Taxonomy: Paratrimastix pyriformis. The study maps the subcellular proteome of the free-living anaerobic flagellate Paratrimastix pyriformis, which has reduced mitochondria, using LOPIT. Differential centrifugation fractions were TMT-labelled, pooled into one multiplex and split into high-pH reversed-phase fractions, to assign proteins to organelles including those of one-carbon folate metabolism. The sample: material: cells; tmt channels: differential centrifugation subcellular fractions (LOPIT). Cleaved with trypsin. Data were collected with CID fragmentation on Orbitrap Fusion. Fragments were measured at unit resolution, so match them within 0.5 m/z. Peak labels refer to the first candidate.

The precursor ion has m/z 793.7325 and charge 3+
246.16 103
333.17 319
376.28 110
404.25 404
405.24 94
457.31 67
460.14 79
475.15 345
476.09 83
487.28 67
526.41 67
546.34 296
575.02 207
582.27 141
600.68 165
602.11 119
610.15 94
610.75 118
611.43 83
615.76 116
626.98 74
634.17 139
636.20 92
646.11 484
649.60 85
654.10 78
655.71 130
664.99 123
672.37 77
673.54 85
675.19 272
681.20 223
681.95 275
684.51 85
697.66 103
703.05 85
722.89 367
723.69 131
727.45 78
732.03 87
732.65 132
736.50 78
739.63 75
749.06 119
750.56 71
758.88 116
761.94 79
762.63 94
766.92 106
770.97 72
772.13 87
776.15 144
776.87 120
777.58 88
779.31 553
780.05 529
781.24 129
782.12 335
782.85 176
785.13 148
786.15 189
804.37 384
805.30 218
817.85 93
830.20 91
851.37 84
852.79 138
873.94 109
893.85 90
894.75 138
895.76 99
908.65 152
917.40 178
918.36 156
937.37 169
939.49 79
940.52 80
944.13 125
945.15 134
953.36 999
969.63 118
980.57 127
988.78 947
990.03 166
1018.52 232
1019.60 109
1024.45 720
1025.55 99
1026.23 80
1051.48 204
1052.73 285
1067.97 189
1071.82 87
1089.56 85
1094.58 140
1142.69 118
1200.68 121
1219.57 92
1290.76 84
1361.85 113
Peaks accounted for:
y2 +AR: 246.16
y3 +S: 333.17
y4 +A: 404.25
y5 +A: 475.15
y6 +A: 546.34
y7 +E: 675.19
y8 +E: 804.37
y9 +L: 917.40
y10 +T: 1018.52
y11 +A: 1089.56
y14++ +PAA: 664.99
y17++ +SEN: 830.20
b2 +[+229.1629]-WA: 487.28
b6: 937.37
b7 +N: 1051.48
b7++: 526.41
b9 +PA: 1219.57
b10++ +A: 646.11
b12++ +AT: 732.03
b16++: 953.36
b17++ +A: 988.78
b18++ +A: 1024.45
b19++ +S: 1067.97
y5-H2O: 457.31
b11-H2O++: 672.37
b12-H2O++: 722.89
b13-H2O++: 779.31
b16-H2O++: 944.13
y4 isotope: 405.24
y5 isotope: 476.09
y8 isotope: 805.30
y10 isotope: 1019.60
Best hit: [+229.1629]-WAFSSENPAAATLEEAAASAR [0.99]
Elemental formula: C101[13C]4H160N27[15N]O35 | Calculated mass: 2378.1705 Da | Precursor mass error: +2.2 ppm | Bonds covered: 15 of 20 | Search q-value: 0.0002 | Residues the ladder does not order: W1-A2, F3-S4, S5-E6, P8-A9, A20-R21